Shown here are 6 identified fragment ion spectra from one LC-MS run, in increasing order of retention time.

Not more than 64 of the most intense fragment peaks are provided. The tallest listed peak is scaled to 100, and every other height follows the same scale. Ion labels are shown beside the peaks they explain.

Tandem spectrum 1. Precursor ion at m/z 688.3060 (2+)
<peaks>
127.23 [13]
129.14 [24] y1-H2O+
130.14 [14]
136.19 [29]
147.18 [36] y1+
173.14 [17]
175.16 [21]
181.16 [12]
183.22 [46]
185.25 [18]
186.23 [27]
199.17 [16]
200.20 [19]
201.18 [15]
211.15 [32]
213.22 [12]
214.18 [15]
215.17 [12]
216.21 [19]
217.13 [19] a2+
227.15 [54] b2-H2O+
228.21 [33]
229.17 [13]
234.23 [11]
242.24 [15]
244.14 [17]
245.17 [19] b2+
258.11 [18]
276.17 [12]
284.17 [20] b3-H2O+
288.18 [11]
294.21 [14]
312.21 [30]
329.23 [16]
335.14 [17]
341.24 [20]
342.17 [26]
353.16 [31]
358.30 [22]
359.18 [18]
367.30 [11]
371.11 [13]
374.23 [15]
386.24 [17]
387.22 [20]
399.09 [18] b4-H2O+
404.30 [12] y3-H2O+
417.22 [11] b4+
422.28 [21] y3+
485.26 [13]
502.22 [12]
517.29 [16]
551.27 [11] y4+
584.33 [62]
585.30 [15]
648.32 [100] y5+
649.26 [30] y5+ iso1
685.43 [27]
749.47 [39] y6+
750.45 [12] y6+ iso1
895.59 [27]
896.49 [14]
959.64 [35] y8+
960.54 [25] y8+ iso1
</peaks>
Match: EDGDPLTPEM[+15.9949]QK (99%)
From protein: UDP-glucuronosyltransferase (LOC409203, A0A7M7GTT7); Protein positions: 265-276

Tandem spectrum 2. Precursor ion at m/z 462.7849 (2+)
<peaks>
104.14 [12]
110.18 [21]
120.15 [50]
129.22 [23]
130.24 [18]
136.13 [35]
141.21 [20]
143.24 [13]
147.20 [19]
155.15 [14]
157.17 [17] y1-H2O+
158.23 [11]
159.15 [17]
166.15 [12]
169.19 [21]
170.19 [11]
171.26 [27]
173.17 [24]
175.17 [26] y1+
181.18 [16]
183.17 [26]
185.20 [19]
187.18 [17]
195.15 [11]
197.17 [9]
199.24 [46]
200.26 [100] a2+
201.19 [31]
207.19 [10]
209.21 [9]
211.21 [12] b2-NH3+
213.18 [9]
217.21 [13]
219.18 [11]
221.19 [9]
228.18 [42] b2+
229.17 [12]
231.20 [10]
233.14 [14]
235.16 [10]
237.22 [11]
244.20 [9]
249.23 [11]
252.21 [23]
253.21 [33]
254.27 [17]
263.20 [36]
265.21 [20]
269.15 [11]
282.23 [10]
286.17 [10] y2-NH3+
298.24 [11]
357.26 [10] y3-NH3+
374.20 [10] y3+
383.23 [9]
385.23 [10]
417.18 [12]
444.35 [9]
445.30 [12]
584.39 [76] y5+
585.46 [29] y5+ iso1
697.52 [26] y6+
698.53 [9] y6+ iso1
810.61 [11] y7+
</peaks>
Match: NIIPLAQR (99%)
From protein: GPI transamidase component PIG-T (LOC410132, A0A7M7R6V0); Protein positions: 395-402

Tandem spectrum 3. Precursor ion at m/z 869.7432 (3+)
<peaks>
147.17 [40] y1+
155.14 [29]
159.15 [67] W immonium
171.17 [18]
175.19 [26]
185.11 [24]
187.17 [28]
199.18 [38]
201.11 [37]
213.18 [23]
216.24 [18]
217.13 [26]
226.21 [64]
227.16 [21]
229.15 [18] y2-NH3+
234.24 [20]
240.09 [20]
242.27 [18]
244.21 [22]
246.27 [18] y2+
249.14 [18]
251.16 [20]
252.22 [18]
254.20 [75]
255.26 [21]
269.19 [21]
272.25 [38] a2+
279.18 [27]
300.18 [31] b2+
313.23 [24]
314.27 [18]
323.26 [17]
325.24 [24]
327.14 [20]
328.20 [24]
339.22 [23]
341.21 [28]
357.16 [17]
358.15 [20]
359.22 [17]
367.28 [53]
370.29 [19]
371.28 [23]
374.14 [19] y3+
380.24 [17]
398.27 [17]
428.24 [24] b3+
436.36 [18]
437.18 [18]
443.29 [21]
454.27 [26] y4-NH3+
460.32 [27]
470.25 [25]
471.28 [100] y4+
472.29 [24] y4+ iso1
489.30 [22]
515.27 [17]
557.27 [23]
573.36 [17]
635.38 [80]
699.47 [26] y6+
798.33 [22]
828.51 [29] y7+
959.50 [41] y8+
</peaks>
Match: WLQQASVSSSDPTNFMENNPQVK (90%)
From protein: Host cell factor 1 isoform X1 (LOC551801, A0A7M7IJP2); Protein positions: 1509-1531

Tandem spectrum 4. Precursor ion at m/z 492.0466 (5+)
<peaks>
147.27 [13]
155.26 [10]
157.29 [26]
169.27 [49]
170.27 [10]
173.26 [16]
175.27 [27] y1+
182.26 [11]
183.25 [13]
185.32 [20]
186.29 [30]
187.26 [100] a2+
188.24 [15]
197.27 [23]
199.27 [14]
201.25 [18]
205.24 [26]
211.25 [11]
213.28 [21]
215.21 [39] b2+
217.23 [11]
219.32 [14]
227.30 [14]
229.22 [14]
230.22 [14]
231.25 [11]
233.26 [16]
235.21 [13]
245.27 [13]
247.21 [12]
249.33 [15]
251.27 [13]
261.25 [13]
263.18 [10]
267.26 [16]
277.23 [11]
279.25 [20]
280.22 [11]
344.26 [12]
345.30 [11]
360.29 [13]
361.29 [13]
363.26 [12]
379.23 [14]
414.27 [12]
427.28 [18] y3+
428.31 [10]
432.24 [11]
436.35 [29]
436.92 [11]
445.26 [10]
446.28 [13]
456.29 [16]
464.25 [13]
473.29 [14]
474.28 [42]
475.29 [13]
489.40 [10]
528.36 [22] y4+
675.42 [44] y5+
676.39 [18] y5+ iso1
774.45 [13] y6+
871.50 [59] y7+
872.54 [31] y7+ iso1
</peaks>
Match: VDVTMDNLHEFVGKPVFTHDR (90%)
From protein: Lon protease homolog, mitochondrial (409459, A0A7M7IKX3); Protein positions: 770-790

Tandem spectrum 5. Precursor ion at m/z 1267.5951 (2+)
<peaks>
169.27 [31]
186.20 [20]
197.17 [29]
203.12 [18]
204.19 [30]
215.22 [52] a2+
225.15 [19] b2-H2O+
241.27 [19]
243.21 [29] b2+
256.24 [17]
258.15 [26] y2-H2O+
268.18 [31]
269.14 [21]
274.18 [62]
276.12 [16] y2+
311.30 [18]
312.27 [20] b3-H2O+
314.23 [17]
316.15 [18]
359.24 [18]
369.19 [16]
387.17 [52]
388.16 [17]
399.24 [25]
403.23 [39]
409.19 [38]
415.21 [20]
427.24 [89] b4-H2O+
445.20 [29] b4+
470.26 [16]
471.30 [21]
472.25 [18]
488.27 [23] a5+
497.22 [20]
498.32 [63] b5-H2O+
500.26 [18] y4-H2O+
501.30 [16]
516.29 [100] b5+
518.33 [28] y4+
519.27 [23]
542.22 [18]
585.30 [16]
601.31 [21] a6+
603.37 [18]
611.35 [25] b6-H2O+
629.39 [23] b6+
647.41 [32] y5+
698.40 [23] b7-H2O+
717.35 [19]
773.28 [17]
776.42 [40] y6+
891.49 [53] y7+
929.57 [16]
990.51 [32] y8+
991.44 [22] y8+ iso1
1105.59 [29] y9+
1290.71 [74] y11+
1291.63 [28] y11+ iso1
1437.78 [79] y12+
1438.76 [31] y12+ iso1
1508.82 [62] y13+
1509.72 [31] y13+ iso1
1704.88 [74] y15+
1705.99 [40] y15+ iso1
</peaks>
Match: EISDAISNPVAFGQDVDEEELEK (99%)
From protein: Charged multivesicular body protein 4b (411857, A0A7M7R8K2); Protein positions: 141-163

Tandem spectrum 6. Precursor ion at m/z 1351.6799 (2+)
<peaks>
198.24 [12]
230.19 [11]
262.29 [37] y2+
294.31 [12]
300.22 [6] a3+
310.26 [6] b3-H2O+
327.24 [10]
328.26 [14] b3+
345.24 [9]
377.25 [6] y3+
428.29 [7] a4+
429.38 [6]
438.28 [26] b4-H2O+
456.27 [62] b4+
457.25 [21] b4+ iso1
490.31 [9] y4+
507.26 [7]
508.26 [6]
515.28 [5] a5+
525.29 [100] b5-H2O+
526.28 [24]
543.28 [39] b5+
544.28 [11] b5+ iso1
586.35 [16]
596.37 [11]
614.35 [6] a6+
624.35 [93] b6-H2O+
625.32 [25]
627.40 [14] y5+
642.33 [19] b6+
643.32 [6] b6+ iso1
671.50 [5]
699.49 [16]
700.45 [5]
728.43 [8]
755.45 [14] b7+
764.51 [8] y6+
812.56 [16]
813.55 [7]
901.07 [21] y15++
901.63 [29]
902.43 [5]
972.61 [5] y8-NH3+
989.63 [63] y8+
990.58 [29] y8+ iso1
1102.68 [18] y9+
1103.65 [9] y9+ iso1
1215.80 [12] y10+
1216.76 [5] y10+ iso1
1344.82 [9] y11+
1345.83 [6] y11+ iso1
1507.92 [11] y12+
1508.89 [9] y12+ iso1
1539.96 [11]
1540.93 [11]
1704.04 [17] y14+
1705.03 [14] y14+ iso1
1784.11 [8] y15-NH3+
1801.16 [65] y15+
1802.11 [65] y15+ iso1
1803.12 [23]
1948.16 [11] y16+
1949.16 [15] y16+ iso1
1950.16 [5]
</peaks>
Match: [-17.0265]-QDTQSVIFPPVYEILPQHHLDSR (99%)
From protein: Hexamerin 110 (Hex110, A0A7M6UMR7); Protein positions: 148-170

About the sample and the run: Sample source (organism): Apis mellifera. The study maps the cell surface proteome (surfaceome) of honey bee hemocytes to catalogue proteins that mediate immune cell interactions. Hemocytes were shaved with trypsin to release surface peptides, which were analysed by shotgun proteomics alongside transcriptomics. Experimental condition: material: hemocytes; extract: cell-surface tryptic shaving peptides. The protein sample was treated with trypsin for digestion. The spectra come from Orbitrap Exploris 240, and fragmentation was by HCD. Expect fragment mass errors of up to 0.5 m/z.